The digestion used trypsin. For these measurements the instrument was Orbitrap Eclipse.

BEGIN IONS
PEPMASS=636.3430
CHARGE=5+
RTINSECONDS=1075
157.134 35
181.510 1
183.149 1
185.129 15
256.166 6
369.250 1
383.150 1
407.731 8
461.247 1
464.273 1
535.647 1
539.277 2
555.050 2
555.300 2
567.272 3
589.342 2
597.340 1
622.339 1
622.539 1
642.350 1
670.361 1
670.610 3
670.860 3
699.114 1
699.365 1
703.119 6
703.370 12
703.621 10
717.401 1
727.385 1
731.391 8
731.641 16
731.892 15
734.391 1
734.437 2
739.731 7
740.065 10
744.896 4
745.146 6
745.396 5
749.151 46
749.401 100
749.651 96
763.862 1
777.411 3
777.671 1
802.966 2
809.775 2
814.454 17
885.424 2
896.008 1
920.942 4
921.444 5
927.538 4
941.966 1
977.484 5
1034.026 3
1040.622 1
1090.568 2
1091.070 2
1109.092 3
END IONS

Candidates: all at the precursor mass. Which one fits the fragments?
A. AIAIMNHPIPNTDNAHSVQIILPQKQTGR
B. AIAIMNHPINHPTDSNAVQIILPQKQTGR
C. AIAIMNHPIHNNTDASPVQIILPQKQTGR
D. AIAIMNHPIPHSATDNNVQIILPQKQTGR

Answer: A
Tally of matched b and y ions: 18 for A, 15 for B, 15 for C and 15 for D.

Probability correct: 99%
Fragment matches:
- 157.134: a2
- 814.454: y7
- 185.129: b2
- 740.065: y20+++ iso1
- 407.731: y7++
- 739.731: y20+++
- 256.166: b3
- 927.538: y8
- 1109.092: y20++
- 809.775: y22+++
- 734.437: y13++
- 589.342: y5
- 802.966: y14++
- 464.273: y8++
- 461.247: y4
- 1040.622: y9
- 717.401: y6
- 535.647: y14+++
- 369.250: b4
- 597.340: y16+++
- 383.150: int MNH